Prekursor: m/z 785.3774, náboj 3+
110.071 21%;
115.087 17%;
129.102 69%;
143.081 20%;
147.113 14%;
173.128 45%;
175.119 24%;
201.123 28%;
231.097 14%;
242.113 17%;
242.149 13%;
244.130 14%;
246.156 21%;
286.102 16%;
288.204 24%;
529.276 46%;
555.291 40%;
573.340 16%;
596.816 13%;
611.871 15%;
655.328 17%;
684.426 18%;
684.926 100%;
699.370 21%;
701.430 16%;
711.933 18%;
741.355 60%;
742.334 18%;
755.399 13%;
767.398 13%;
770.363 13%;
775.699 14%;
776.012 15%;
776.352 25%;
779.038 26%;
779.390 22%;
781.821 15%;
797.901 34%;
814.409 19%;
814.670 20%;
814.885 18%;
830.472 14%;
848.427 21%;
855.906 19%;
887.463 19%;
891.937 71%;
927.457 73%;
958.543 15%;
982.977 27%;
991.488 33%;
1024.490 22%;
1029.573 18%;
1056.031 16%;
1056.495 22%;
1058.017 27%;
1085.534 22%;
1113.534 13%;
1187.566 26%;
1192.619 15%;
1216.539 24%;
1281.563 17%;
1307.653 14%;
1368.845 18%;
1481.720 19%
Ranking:
#1 AATEQASTIC[Propionamide]DYAQEKGEVIR: 90%
Mods: propionamide on C10
Chemical formula: C98H160N28O37S
Precursor mass error: -4.9 ppm
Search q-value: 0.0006
Protein match: DUF883 domain-containing protein (Amuc_0162, B2ULW2)
Organism: Akkermansia muciniphila
Precursor neutral mass: 2353.110 Da
Fragment assignments: 115.087 (a2), 143.081 (b2), 175.119 (y1), 244.130 (b3), 288.204 (y2), 573.340 (y5), 596.816 (y10^2), 701.430 (y6), 741.355 (y12^2), 742.334 (b8-H2O), 779.390 (prec-H2O^3), 797.901 (y13^2), 830.472 (y7), 848.427 (y14^2), 891.937 (y15^2), 927.457 (y16^2), 958.543 (y8), 982.977 (y17-NH3^2), 991.488 (y17^2), 1029.573 (y9), 1192.619 (y10), 1307.653 (y11), 1481.720 (y12)

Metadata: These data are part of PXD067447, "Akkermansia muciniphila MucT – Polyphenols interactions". This one is from Akkermansia muciniphila ATCC BAA-835. The sample: strain: MucT (ATCC BAA-835); material: cells; medium: basal medium; treatment: vehicle control; time: 12 h. Protein digestion was performed with trypsin. For these measurements the instrument was Orbitrap Exploris 480 and fragmentation was done by HCD.